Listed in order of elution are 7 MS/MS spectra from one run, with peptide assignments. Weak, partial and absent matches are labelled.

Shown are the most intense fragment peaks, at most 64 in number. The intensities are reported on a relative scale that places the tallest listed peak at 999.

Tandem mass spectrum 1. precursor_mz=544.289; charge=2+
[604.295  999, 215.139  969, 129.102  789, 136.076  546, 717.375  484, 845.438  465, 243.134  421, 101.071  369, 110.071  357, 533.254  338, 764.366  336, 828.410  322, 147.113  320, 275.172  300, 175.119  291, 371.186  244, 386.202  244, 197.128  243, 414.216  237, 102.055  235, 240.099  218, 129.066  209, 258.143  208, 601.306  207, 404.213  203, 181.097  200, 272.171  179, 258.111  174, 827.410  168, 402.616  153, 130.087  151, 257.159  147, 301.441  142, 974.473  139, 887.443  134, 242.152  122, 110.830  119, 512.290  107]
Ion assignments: y1 +K at 147.113 | y2 +Q at 275.172 | y3 +E at 404.213 | y4 +E at 533.254 | y5 +A at 604.295 | y6 +I at 717.375 | y7 +Q at 845.438 | y8 +E at 974.473 | b2 +LE at 243.134 | b3 +Q at 371.186 | y1-H2O at 129.102 | y1-NH3 at 130.087 | y2-H2O at 257.159 | y2-NH3 at 258.143 | y3-H2O at 386.202 | y7-H2O at 827.410 | y7-NH3 at 828.410 | y7-H2O^2 at 414.216 | a2 at 215.139 | internal EQ-H2O at 240.099 | internal EQ at 258.111 | imm. Q at 101.071 | imm. E at 102.055
Peptide: LEQIAEEQK (0.90)
Mods: none
Molecular formula: C46H78N12O18
Theoretical neutral mass: 1086.5557 Da
Neutral mass: 1086.563 Da
Order not shown by the fragments: none

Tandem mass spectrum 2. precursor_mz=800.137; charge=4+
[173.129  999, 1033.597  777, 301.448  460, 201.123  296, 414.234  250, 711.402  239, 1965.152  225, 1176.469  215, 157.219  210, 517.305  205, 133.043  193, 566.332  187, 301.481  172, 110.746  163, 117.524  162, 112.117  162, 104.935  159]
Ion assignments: y6 at 711.402 | y9 +PPK at 1033.597 | y9^2 at 517.305 | b2 +SL at 201.123 | a2 at 173.129 | internal PTSK at 414.234 | imm. C(cam) at 133.043
Peptide: SLENETSNKEEDC(cam)QSPTSKPPKPEQPLK (0.60); or something unlisted (0.40)
Neutral mass: 3196.519 Da

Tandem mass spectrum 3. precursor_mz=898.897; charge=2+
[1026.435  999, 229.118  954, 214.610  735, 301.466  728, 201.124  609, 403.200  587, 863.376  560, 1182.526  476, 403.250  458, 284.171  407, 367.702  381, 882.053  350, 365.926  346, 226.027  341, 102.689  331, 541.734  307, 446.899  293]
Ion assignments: y2 +HK at 284.171 | y6 at 863.376 | y7 +Y at 1026.435 | y9 +GV at 1182.526 | b2 +VE at 229.118 | a2 at 201.124
Peptide: VEAEDAGVYYC(cam)QQHK (0.90)
Mods: carbamidomethylation on C11
Molecular formula: C77H113N21O27S
Theoretical neutral mass: 1795.7835 Da
Neutral mass: 1795.779 Da
Order not shown by the fragments: V1-E2, A3-A6, G7-V8, Y10-Q13, H14-K15

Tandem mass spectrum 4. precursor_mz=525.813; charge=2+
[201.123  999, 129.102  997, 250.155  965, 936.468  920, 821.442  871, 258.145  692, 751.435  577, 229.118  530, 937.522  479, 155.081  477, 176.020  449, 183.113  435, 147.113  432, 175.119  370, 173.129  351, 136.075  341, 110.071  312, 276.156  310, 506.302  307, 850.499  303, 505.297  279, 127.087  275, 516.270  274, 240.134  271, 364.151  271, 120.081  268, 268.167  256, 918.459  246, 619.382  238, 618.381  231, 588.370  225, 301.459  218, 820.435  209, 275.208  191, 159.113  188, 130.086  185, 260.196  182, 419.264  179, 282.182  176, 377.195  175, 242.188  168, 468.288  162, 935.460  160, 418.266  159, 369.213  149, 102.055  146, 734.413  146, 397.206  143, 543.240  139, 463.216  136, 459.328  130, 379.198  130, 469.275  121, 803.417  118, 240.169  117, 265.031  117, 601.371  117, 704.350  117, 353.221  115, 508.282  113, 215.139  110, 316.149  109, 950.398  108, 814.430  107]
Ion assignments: y1 +K at 147.113 | y2 +K at 275.208 | y4 +AL at 459.328 | y5 +E at 588.370 | y6 +Y at 751.435 | y7 +V at 850.499 | y8 +S at 937.522 | y8^2 at 469.275 | b2 +LS at 201.123 | y1-H2O at 129.102 | y1-NH3 at 130.086 | y6-NH3 at 734.413 | b2-H2O at 183.113 | b3-H2O at 282.182 | a2 at 173.129 | internal YEA at 364.151 | internal VYEA at 463.216 | imm. E at 102.055 | imm. Y at 136.075
Peptide: LSVYEALKK (0.99)
Mods: none
Molecular formula: C49H83N11O14
Theoretical neutral mass: 1049.6121 Da
Neutral mass: 1049.611 Da
Order not shown by the fragments: A6-L7

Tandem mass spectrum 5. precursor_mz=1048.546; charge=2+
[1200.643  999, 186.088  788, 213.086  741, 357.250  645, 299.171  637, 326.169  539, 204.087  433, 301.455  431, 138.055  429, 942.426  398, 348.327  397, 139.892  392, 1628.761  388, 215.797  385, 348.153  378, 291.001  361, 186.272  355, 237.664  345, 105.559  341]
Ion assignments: y3 +PLK at 357.250 | y12 at 1200.643 | b2 +NA at 186.088 | b3 +L at 299.171 | internal LPD at 326.169
Peptide: NALPDIQGSPTTGGTSELPLK (0.60); or something unlisted (0.40)
Neutral mass: 2095.077 Da

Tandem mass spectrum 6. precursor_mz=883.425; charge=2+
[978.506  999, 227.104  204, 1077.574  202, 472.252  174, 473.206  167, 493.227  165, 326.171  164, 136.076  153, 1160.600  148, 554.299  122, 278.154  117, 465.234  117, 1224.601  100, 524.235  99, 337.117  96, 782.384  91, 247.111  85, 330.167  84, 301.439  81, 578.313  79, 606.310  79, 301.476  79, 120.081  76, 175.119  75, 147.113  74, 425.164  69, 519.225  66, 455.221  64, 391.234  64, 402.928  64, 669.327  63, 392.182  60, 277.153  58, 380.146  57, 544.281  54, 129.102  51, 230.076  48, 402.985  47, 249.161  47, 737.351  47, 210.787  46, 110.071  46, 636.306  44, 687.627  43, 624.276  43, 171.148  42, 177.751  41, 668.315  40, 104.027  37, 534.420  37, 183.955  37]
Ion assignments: y1 +R at 175.119 | y4 +PAE at 472.252 | y6 +FY at 782.384 | y8 +PV at 978.506 | y9 +V at 1077.574 | y10 +M(ox) at 1224.601 | y4-NH3 at 455.221 | b4-H2O at 425.164 | b5-H2O at 524.235 | internal PE at 227.104 | internal VM(ox) at 247.111 | internal PEV at 326.171 | internal PEVM(ox) at 473.206 | internal PEVM(ox)VP at 669.327 | imm. F at 120.081 | imm. Y at 136.076
Peptide: ESPEVM(ox)VPVFYPAER (0.90)
Mods: oxidation on M6
Molecular formula: C80H120N18O25S
Theoretical neutral mass: 1764.8393 Da
Neutral mass: 1764.835 Da
Order not shown by the fragments: E1-V5, P8-V9, F10-Y11, P12-E14

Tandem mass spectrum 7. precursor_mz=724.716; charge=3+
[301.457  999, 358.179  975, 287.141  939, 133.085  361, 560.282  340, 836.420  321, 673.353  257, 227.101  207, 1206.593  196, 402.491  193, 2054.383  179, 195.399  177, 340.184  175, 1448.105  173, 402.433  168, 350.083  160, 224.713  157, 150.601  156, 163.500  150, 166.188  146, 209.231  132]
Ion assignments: y6 at 560.282 | y7 +I at 673.353 | y8 +Y at 836.420 | y11 +QEL at 1206.593 | b2 +(ac)-ML at 287.141 | b3 +A at 358.179 | internal PE at 227.101 | internal PEL at 340.184
Peptide: (ac)-MLAVPELGLQELYIGSSPGR (0.90)
Mods: acetylation on the N-terminus
Molecular formula: C97H158N24O30S
Theoretical neutral mass: 2171.1296 Da
Neutral mass: 2171.126 Da
Order not shown by the fragments: M1-L2, V4-L9, Q10-L12, G15-R20

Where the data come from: The sample was sourced from Sus scrofa domesticus. Peptides were produced with trypsin as the protease. For these measurements the instrument was Q Exactive HF and fragmentation was done by HCD.